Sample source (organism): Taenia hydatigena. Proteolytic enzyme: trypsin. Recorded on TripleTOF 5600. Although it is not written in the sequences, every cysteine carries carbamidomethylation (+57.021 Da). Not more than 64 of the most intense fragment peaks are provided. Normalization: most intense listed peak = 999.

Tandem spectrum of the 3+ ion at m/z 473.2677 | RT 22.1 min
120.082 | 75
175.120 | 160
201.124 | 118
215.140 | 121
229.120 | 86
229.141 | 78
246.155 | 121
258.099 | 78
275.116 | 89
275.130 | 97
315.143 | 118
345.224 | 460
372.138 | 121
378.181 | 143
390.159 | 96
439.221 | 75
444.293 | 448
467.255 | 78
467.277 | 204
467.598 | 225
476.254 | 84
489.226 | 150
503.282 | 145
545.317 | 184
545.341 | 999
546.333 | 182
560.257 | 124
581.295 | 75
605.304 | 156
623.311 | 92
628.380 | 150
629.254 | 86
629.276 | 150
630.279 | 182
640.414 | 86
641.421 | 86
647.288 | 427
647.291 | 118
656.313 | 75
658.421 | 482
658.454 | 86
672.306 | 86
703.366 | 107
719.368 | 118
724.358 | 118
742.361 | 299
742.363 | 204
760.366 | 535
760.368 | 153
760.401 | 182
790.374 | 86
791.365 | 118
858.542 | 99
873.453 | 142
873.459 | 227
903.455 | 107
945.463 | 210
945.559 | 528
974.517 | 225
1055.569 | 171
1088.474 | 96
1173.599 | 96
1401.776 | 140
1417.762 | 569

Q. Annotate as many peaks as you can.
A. y1 = 175.120; internal SL = 201.124; internal LT = 215.140; y2 = 246.155; b2 = 275.130; b6-H2O++ = 315.143; y3 = 345.224; b3-H2O = 372.138; b3 = 390.159; y4 = 444.293; prec-NH3+++ = 467.598; b4 = 489.226; y5 = 545.341; b5 = 560.257; b6-H2O = 629.276; y6-H2O = 640.414; b6 = 647.291; y6 = 658.421; b7-H2O = 742.363; b7 = 760.368; y8 = 858.542; b8 = 873.459; b9 = 974.517; b10-H2O = 1055.569

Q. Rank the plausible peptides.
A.
1. HHDVASLLTVVAR | almost certain, 99%

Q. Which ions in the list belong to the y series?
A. y1, y2, y3, y4, y5, y6 and y8.

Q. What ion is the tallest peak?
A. m/z 545.341 is y5: the last 5 residues (TVVAR), charge 1+.